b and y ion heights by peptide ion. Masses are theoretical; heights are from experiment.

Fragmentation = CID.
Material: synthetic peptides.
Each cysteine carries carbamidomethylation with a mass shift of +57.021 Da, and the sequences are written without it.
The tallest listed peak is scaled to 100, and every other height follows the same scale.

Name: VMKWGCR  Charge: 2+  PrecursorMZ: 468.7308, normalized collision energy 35
{175.119, 3} <y1>
{231.116, 6} <b2>
{273.149, 1} <b4²⁺>
{335.150, 2} <y2>
{353.676, 79} <y5²⁺>
{359.211, 5} <b3>
{381.675, 2} <b6²⁺>
{392.171, 32} <y3>
{419.197, 44} <y6²⁺>
{545.290, 15} <b4>
{578.250, 100} <y4>
{602.312, 2} <b5>
{706.345, 51} <y5>
{762.343, 3} <b6>
{837.386, 3} <y6>

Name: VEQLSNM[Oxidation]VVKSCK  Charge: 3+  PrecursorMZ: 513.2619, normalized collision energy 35
{147.113, 1} <y1>
{229.118, 12} <b2>
{261.639, 1} <y4²⁺>
{307.143, 1} <y2>
{311.173, 1} <y5²⁺>
{357.177, 6} <b3>
{360.707, 1} <y6²⁺>
{394.175, 1} <y3>
{434.225, 1} <y7²⁺>
{470.261, 3} <b4>
{491.246, 4} <y8²⁺>
{522.270, 1} <y4>
{534.762, 25} <y9²⁺>
{557.293, 1} <b5>
{591.305, 16} <y10²⁺>
{616.321, 1} <b11²⁺>
{621.339, 1} <y5>
{655.334, 100} <y11²⁺>
{671.336, 1} <b6>
{696.336, 1} <b12²⁺>
{719.855, 6} <y12²⁺>
{720.407, 6} <y6>
{818.371, 1} <b7>
{867.443, 1} <y7>
{917.440, 1} <b8>
{981.486, 1} <y8>
{1016.508, 1} <b9>
{1068.518, 1} <y9>
{1144.603, 1} <b10>
{1181.602, 1} <y10>

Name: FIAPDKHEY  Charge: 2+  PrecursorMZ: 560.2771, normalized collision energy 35
{182.081, 5} <y1>
{261.160, 47} <b2>
{311.124, 3} <y2>
{332.197, 21} <b3>
{346.156, 1} <y5²⁺>
{394.682, 20} <y6²⁺>
{405.219, 4} <b7²⁺>
{429.250, 1} <b4>
{430.201, 100} <y7²⁺>
{448.183, 12} <y3>
{469.740, 50} <b8²⁺>
{486.743, 8} <y8²⁺>
{544.277, 5} <b5>
{576.278, 12} <y4>
{672.372, 2} <b6>
{691.305, 5} <y5>
{788.357, 82} <y6>
{809.430, 6} <b7>
{859.394, 80} <y7>
{938.473, 4} <b8>
{972.479, 1} <y8>

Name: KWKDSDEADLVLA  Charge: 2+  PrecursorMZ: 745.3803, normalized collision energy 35
{302.207, 1} <y3>
{315.182, 2} <b2>
{415.292, 1} <y4>
{443.277, 2} <b3>
{445.206, 1} <b7²⁺>
{480.725, 1} <b8²⁺>
{530.318, 2} <y5>
{538.238, 4} <b9²⁺>
{558.303, 3} <b4>
{588.293, 9} <y11²⁺>
{594.780, 21} <b10²⁺>
{601.356, 1} <y6>
{644.314, 88} <b11²⁺>
{681.333, 1} <y12²⁺>
{700.856, 100} <b12²⁺>
{730.398, 2} <y7>
{760.362, 5} <b6>
{845.425, 2} <y8>
{889.405, 6} <b7>
{932.457, 1} <y9>
{960.442, 6} <b8>
{1047.484, 1} <y10>
{1075.469, 8} <b9>
{1175.579, 1} <y11>
{1188.553, 8} <b10>
{1287.622, 11} <b11>
{1361.658, 2} <y12>
{1400.706, 1} <b12>

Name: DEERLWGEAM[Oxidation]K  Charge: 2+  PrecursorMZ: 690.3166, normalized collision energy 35
{245.077, 1} <b2>
{276.128, 4} <y5²⁺>
{294.148, 8} <y2>
{365.185, 22} <y3>
{374.119, 1} <b3>
{415.196, 2} <b6²⁺>
{425.710, 1} <y7²⁺>
{494.228, 4} <y4>
{503.761, 15} <y8²⁺>
{508.228, 2} <b8²⁺>
{530.221, 16} <b4>
{543.746, 7} <b9²⁺>
{551.249, 27} <y5>
{568.282, 100} <y9²⁺>
{617.264, 4} <b10²⁺>
{632.803, 94} <y10²⁺>
{643.305, 17} <b5>
{737.329, 15} <y6>
{829.384, 46} <b6>
{850.413, 9} <y7>
{886.405, 11} <b7>
{1006.514, 1} <y8>
{1015.448, 56} <b8>
{1086.485, 28} <b9>
{1135.556, 1} <y9>
{1233.521, 18} <b10>

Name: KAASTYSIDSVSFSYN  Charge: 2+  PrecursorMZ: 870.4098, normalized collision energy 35
{271.176, 1} <b3>
{296.124, 5} <y2>
{358.208, 2} <b4>
{383.156, 8} <y3>
{411.721, 1} <b8²⁺>
{459.256, 2} <b5>
{469.235, 1} <b9²⁺>
{530.225, 6} <y4>
{562.285, 1} <b11²⁺>
{617.257, 27} <y5>
{622.320, 20} <b6>
{679.335, 2} <b13²⁺>
{709.352, 19} <b7>
{716.325, 5} <y6>
{722.851, 10} <b14²⁺>
{803.357, 11} <y7>
{804.383, 52} <b15²⁺>
{822.436, 46} <b8>
{918.384, 15} <y8>
{937.463, 17} <b9>
{1024.495, 10} <b10>
{1031.468, 4} <y9>
{1118.500, 12} <y10>
{1123.563, 100} <b11>
{1210.595, 21} <b12>
{1281.563, 4} <y11>
{1357.663, 38} <b13>
{1382.611, 2} <y12>
{1444.695, 14} <b14>
{1469.643, 2} <y13>
{1540.680, 1} <y14>
{1607.759, 1} <b15>
{1611.717, 1} <y15>

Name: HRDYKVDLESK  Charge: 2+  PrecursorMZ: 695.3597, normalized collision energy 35
{234.145, 26} <y2>
{294.167, 11} <b2>
{296.153, 1} <y5²⁺>
{363.187, 5} <y3>
{400.214, 1} <b6²⁺>
{409.194, 17} <b3>
{457.728, 5} <b7²⁺>
{476.271, 58} <y4>
{491.266, 1} <y8²⁺>
{514.270, 9} <b8²⁺>
{572.258, 10} <b4>
{578.791, 59} <b9²⁺>
{591.298, 26} <y5>
{622.307, 48} <b10²⁺>
{626.830, 5} <y10²⁺>
{690.367, 2} <y6>
{700.353, 6} <b5>
{799.421, 19} <b6>
{818.462, 4} <y7>
{914.448, 100} <b7>
{981.525, 18} <y8>
{1027.532, 20} <b8>
{1096.552, 15} <y9>
{1156.575, 52} <b9>
{1243.607, 3} <b10>
{1252.653, 1} <y10>

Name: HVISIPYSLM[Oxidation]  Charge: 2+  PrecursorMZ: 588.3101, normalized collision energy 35
{166.053, 2} <y1>
{237.135, 2} <b2>
{275.671, 1} <b5²⁺>
{279.137, 6} <y2>
{324.197, 1} <b6²⁺>
{350.219, 4} <b3>
{366.169, 8} <y3>
{405.729, 1} <b7²⁺>
{437.251, 2} <b4>
{449.245, 1} <b8²⁺>
{505.787, 2} <b9²⁺>
{529.233, 2} <y4>
{550.335, 68} <b5>
{626.285, 100} <y5>
{647.388, 1} <b6>
{739.370, 1} <y6>
{810.451, 14} <b7>
{826.401, 5} <y7>
{897.483, 8} <b8>
{939.486, 1} <y8>
{1010.567, 30} <b9>
{1038.554, 1} <y9>

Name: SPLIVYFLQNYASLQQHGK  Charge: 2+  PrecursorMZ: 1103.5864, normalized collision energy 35
{341.193, 12} <y3>
{411.260, 16} <b4>
{469.252, 11} <y4>
{510.329, 29} <b5>
{516.267, 1} <y9²⁺>
{573.289, 1} <y10²⁺>
{597.310, 25} <y5>
{637.318, 2} <y11²⁺>
{673.392, 22} <b6>
{693.860, 4} <y12²⁺>
{710.394, 26} <y6>
{767.394, 2} <y13²⁺>
{797.426, 100} <y7>
{820.460, 32} <b7>
{848.926, 19} <y14²⁺>
{868.464, 64} <y8>
{898.460, 26} <y15²⁺>
{933.544, 43} <b8>
{955.002, 23} <y16²⁺>
{1002.023, 8} <b17²⁺>
{1011.544, 13} <y17²⁺>
{1030.534, 6} <b18²⁺>
{1031.527, 50} <y9>
{1060.070, 3} <y18²⁺>
{1061.603, 26} <b9>
{1145.570, 87} <y10>
{1175.646, 17} <b10>
{1273.628, 64} <y11>
{1338.709, 31} <b11>
{1386.712, 73} <y12>
{1409.746, 32} <b12>
{1496.778, 9} <b13>
{1533.781, 65} <y13>
{1609.862, 11} <b14>
{1696.844, 62} <y14>
{1737.921, 7} <b15>
{1795.913, 22} <y15>
{1865.980, 5} <b16>
{1908.997, 2} <y16>

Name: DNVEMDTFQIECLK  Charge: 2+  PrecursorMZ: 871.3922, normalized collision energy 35
{260.197, 3} <y2>
{329.146, 17} <b3>
{420.228, 49} <y3>
{458.188, 25} <b4>
{469.244, 1} <y7²⁺>
{519.768, 1} <y8²⁺>
{549.270, 100} <y4>
{577.282, 1} <y9²⁺>
{589.229, 21} <b5>
{642.802, 2} <y10²⁺>
{662.354, 59} <y5>
{704.256, 15} <b6>
{707.323, 3} <y11²⁺>
{790.413, 71} <y6>
{805.303, 31} <b7>
{813.879, 2} <y13²⁺>
{937.481, 55} <y7>
{952.372, 31} <b8>
{1038.529, 42} <y8>
{1080.430, 26} <b9>
{1153.556, 86} <y9>
{1193.514, 61} <b10>
{1284.596, 68} <y10>
{1322.557, 37} <b11>
{1413.639, 51} <y11>
{1482.588, 8} <b12>
{1512.707, 3} <y12>
{1595.672, 15} <b13>
{1626.750, 1} <y13>

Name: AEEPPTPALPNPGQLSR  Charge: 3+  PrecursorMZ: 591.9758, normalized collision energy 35
{175.119, 1} <y1>
{201.087, 9} <b2>
{252.150, 1} <y4²⁺>
{262.151, 3} <y2>
{329.188, 32} <y6²⁺>
{330.130, 12} <b3>
{375.235, 5} <y3>
{427.182, 2} <b4>
{434.735, 100} <y8²⁺>
{491.277, 10} <y9²⁺>
{503.294, 5} <y4>
{524.235, 2} <b5>
{526.796, 12} <y10²⁺>
{560.315, 14} <y5>
{575.322, 22} <y11²⁺>
{625.283, 3} <b6>
{625.846, 3} <y12²⁺>
{657.368, 32} <y6>
{722.899, 10} <y14²⁺>
{771.411, 5} <y7>
{793.373, 3} <b8>
{868.464, 16} <y8>
{906.457, 7} <b9>
{981.548, 1} <y9>
{1052.585, 1} <y10>
{1117.552, 2} <b11>
{1250.685, 1} <y12>
{1444.791, 1} <y14>

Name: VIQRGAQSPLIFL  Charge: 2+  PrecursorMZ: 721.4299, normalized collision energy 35
{213.160, 1} <b2>
{279.170, 19} <y2>
{313.193, 1} <b6²⁺>
{341.218, 1} <b3>
{377.222, 1} <b7²⁺>
{392.254, 3} <y3>
{469.264, 1} <b9²⁺>
{497.319, 2} <b4>
{505.338, 1} <y4>
{525.806, 19} <b10²⁺>
{551.324, 1} <y10²⁺>
{554.341, 1} <b5>
{582.348, 61} <b11²⁺>
{602.391, 18} <y5>
{615.354, 3} <y11²⁺>
{625.378, 4} <b6>
{655.883, 100} <b12²⁺>
{671.896, 1} <y12²⁺>
{689.423, 14} <y6>
{753.437, 18} <b7>
{817.482, 2} <y7>
{840.469, 19} <b8>
{888.519, 1} <y8>
{937.521, 1} <b9>
{945.540, 2} <y9>
{1050.605, 15} <b10>
{1101.641, 1} <y10>
{1163.690, 56} <b11>
{1229.700, 1} <y11>
{1310.758, 1} <b12>

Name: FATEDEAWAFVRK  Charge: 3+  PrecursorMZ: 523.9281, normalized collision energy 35
{147.113, 1} <y1>
{152.111, 1} <y2²⁺>
{219.113, 8} <b2>
{275.179, 7} <y4²⁺>
{303.214, 1} <y2>
{310.698, 1} <y5²⁺>
{320.160, 1} <b3>
{402.282, 1} <y3>
{403.737, 1} <y6²⁺>
{439.256, 4} <y7²⁺>
{449.203, 1} <b4>
{503.777, 19} <y8²⁺>
{549.351, 4} <y4>
{561.291, 9} <y9²⁺>
{564.230, 1} <b5>
{620.388, 2} <y5>
{625.812, 13} <y10²⁺>
{676.336, 100} <y11²⁺>
{693.273, 1} <b6>
{711.854, 17} <y12²⁺>
{712.336, 17} <b12²⁺>
{764.310, 1} <b7>
{806.467, 1} <y6>
{877.504, 1} <y7>
{950.389, 1} <b8>
{1006.547, 1} <y8>
{1021.426, 1} <b9>
{1121.574, 1} <y9>
{1168.495, 1} <b10>
{1250.616, 1} <y10>
{1267.563, 1} <b11>

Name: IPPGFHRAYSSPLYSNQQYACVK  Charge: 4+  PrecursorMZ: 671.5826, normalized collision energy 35
{211.144, 4} <b2>
{239.128, 1} <y4²⁺>
{246.181, 4} <y2>
{269.154, 1} <b7³⁺>
{308.197, 1} <b3>
{347.187, 1} <b9³⁺>
{365.218, 1} <b4>
{376.198, 5} <b10³⁺>
{384.689, 3} <y6²⁺>
{403.227, 1} <b7²⁺>
{406.212, 17} <y3>
{437.560, 2} <b12³⁺>
{448.718, 7} <y7²⁺>
{475.254, 3} <b13³⁺>
{477.249, 32} <y4>
{505.740, 12} <y8²⁺>
{512.287, 2} <b5>
{520.277, 3} <b9²⁺>
{529.609, 9} <b14³⁺>
{549.256, 15} <y9²⁺>
{558.619, 9} <b15³⁺>
{596.634, 14} <b16³⁺>
{607.309, 11} <b11²⁺>
{630.788, 11} <y10²⁺>
{639.320, 100} <b17³⁺>
{640.312, 82} <y5>
{649.346, 8} <b6>
{655.836, 14} <b12²⁺>
{682.006, 18} <b18³⁺>
{712.378, 57} <b13²⁺>
{724.681, 3} <y18³⁺>
{760.039, 23} <b20³⁺>
{768.371, 41} <y6>
{773.704, 2} <y19³⁺>
{779.372, 3} <y13²⁺>
{792.711, 4} <y20³⁺>
{793.909, 82} <b14²⁺>
{805.447, 3} <b7>
{813.383, 10} <b21³⁺>
{822.888, 1} <y14²⁺>
{825.062, 22} <y21³⁺>
{837.425, 30} <b15²⁺>
{846.406, 31} <b22³⁺>
{857.413, 5} <y22³⁺>
{876.484, 8} <b8>
{894.447, 24} <b16²⁺>
{896.429, 16} <y7>
{904.420, 1} <y15²⁺>
{958.476, 4} <b17²⁺>
{1010.472, 4} <y8>
{1022.505, 7} <b18²⁺>
{1039.547, 1} <b9>
{1086.518, 1} <y18²⁺>
{1097.504, 2} <y9>
{1126.579, 1} <b10>
{1139.556, 1} <b20²⁺>
{1188.563, 1} <y20²⁺>
{1213.611, 2} <b11>
{1219.571, 3} <b21²⁺>
{1260.568, 1} <y10>
{1310.664, 1} <b12>
{1373.652, 1} <y11>